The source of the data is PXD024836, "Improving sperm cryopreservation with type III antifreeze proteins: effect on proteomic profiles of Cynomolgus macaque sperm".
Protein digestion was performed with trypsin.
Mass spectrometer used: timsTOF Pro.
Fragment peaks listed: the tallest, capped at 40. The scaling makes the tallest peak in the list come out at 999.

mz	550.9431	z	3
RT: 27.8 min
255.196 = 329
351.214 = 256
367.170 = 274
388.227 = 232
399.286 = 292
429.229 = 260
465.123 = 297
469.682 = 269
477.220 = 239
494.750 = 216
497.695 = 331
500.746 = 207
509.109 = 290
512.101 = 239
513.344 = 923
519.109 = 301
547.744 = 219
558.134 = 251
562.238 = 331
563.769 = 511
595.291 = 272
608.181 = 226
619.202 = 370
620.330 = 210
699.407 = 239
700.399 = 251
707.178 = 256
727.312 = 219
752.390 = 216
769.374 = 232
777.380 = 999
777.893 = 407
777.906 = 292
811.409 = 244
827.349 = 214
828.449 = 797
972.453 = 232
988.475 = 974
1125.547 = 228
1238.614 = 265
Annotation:
m/z 513.34: y4
m/z 699.41: y6
m/z 828.45: y7
m/z 988.48: y8
m/z 1238.61: y10
m/z 777.38: y13 2+
m/z 429.23: internal-DTVI
Call: PDTVIHC[Carbamidomethyl]EGEPIKR
Confidence: 0.99
Also possible: n/a
Modifications: carbamidomethylation on C7
Molecular formula: C70H115N21O23S
Explained intensity: 33%
Bonds covered: 6 of 13
Precursor neutral mass: 1649.807 Da
Specificity: one end was not made by the enzyme
Order not fixed by the main ion series: D2-V4, I5-H6, G9-E10, P11-R14